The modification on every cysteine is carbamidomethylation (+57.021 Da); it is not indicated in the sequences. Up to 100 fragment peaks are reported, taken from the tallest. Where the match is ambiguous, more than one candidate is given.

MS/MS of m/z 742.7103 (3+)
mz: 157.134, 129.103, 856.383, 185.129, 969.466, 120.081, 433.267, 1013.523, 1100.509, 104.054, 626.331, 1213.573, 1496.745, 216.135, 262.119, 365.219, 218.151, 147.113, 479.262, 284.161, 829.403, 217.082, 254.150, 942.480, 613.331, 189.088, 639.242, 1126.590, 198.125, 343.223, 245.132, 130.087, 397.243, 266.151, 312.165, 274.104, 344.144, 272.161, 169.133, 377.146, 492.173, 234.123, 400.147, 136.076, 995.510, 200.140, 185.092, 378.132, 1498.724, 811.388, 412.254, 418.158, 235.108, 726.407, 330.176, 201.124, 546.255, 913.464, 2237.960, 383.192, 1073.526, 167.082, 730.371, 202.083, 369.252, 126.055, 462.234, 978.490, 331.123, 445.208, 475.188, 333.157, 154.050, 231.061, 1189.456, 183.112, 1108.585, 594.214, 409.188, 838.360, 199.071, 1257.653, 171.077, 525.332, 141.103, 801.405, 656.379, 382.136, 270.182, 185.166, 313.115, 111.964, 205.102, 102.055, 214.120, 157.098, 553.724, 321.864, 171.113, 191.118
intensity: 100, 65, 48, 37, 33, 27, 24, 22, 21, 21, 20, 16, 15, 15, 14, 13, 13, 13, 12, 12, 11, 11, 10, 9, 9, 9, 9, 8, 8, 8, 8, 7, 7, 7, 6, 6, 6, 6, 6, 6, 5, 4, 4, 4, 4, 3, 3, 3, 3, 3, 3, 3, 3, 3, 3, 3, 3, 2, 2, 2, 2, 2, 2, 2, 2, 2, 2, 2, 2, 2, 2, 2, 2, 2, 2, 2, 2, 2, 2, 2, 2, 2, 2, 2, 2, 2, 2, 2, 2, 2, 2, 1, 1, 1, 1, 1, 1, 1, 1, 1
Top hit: ALSEGGSKPSVIMIDDFNFAK, 0.99
Modifications: none
Chemical formula: C99H156N24O32S
Explained intensity: 79%
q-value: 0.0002
Observed mass: 2225.109 Da
Order not fixed by the main ion series: A1-L2, G5-K8, P9-V11
Fragment matches: 102.055 imm. E; 104.054 imm. M; 120.081 imm. F; 129.103 y(1)-H2O; 130.087 y(1)-NH3; 147.113 y(1); 157.098 internal PS-CO; 157.134 a(2); 167.082 internal PS-H2O; 183.112 y(3)++; 185.092 internal PS; 185.129 b(2); 189.088 internal SE-CO; 198.125 internal SK-H2O; 199.071 internal SE-H2O; 200.140 y(2)-H2O; 201.124 y(2)-NH3; 202.083 internal GGS; 216.135 internal SK; 217.082 internal SE; 218.151 y(2); 231.061 internal DD; 234.123 internal FN-CO; 245.132 internal IM; 254.150 b(3)-H2O; 262.119 internal FN; 266.151 internal PSV-H2O; 272.161 b(3); 274.104 internal SEG; 284.161 internal PSV; 330.176 internal GGSK; 331.123 internal SEGG; 333.157 internal NFA; 344.144 internal IDD; 365.219 y(3); 377.146 internal DFN; 378.132 internal DDF; 383.192 b(4)-H2O; 397.243 internal PSVI; 409.188 internal FNF; 412.254 internal KPSV; 462.234 y(4)-NH3; 475.188 internal MIDD; 479.262 y(4); 492.173 internal DDFN; 626.331 y(5); 730.371 b(8); 856.383 y(7); 913.464 y(17)++; 969.466 y(8); 995.510 b(11)-H2O; 1013.523 b(11); 1100.509 y(9); 1257.653 b(13); 1496.745 y(13)

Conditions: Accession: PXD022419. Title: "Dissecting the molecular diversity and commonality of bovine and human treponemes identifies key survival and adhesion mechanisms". Sample conditions: organism: Treponema pedis; material: cell pellet. Peptides were generated by digestion with trypsin. Instrument for these spectra: Q Exactive.